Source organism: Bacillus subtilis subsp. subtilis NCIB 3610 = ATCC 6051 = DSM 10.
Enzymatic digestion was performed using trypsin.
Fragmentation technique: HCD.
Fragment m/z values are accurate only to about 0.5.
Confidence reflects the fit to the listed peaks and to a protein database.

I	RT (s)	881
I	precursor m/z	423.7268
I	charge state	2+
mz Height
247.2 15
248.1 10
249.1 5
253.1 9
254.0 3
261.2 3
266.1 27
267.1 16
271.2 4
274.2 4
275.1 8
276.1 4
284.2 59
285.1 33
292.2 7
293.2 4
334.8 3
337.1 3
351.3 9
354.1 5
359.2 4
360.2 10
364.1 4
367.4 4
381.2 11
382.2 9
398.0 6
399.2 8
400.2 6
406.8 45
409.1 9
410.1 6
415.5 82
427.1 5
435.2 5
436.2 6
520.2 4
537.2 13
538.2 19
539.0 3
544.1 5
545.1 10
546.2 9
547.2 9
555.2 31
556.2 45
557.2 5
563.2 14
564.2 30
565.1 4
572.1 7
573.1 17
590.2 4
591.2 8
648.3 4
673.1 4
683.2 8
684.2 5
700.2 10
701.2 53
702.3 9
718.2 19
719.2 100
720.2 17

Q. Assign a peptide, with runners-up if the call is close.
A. {"KYGVDHK": "secure"}

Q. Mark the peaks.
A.
ion	m/z
y2-H2O	266.1
b2-H2O	274.2
b2-NH3	275.1
y2	284.2
y3	399.2
y5-H2O	537.2
y5-NH3	538.2
y5-NH3 M+1	539.0
b5-H2O	545.1
y5	555.2
b5	563.2
b6-NH3	683.2
b6-NH3 M+1	684.2
b6	700.2
y6	718.2

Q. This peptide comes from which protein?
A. NADH dehydrogenase-like protein YjlD (yjlD, P80861), residues 183 to 189.

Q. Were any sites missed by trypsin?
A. Yes, 1: after K1.